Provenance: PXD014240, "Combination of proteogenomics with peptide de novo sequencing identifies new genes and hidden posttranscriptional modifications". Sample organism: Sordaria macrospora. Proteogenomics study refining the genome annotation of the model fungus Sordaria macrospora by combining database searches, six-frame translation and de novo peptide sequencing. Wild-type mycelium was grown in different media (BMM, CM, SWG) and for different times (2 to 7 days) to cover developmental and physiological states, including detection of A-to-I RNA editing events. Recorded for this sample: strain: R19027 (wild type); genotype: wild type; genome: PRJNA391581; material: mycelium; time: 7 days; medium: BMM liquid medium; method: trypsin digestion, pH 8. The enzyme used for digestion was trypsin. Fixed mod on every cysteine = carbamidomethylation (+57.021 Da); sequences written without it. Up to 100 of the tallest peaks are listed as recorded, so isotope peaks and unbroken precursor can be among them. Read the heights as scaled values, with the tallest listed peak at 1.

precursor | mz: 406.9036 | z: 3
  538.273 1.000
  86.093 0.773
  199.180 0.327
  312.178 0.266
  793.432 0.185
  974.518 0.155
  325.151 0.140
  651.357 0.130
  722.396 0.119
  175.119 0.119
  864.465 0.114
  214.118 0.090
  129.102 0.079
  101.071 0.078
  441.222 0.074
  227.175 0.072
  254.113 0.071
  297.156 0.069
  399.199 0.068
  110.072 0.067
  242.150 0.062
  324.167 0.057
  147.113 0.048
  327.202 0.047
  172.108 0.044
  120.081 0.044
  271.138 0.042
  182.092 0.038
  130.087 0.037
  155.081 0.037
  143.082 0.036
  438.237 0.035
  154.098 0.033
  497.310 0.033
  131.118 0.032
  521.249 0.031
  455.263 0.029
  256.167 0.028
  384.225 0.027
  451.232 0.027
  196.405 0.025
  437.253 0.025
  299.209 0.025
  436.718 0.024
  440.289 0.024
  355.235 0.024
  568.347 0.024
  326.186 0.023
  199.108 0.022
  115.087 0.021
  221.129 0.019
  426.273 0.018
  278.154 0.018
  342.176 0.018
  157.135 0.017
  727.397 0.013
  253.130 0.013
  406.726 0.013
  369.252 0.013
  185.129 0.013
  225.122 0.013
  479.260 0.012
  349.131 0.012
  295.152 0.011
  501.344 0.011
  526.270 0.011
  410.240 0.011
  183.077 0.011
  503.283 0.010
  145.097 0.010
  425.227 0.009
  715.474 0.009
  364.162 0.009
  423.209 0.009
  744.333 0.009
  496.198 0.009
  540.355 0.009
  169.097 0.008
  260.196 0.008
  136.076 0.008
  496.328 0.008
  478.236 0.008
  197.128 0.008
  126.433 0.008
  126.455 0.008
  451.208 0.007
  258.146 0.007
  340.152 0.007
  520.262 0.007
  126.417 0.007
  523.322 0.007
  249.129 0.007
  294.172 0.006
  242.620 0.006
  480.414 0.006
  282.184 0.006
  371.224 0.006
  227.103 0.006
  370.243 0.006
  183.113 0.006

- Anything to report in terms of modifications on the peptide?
  Nope.

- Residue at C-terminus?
  That is arginine (R).

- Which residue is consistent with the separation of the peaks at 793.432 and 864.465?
  Subtraction gives 71.033, which matches the residue mass of alanine (A) (71.037).

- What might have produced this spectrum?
  1) LLQAAALPEHR [99%]

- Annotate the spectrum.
  175.119 y1, 312.178 y2, 441.222 y3, 538.273 y4, 651.357 y5, 326.186 y5^2+, 722.396 y6, 793.432 y7, 864.465 y8, 227.175 b2, 355.235 b3, 426.273 b4, 497.310 b5, 568.347 b6, 295.152 y2-17, 423.209 y3-18, 520.262 y4-18, 521.249 y4-17, 974.518 y9-18, 199.180 a2, 540.355 a6, 115.087 AA-28 internal, 143.082 AA internal, 157.135 AL-28 internal, 185.129 AL internal, 199.108 PE-28 internal, 214.118 AAA internal, 227.103 PE internal, 242.150 LQ internal, 256.167 AAL internal, 271.138 QAA internal, 282.184 ALP internal, 327.202 AAAL internal, 342.176 QAAA internal, 364.162 PEH internal, 384.225 LQAA internal, 101.071 immonium Q, 110.072 immonium H

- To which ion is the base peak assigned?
  m/z: 538.273 | Ion: y4 | Description: the last 4 residues (PEHR), charge 1+

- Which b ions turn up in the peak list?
  b2, b3, b4, b5 and b6.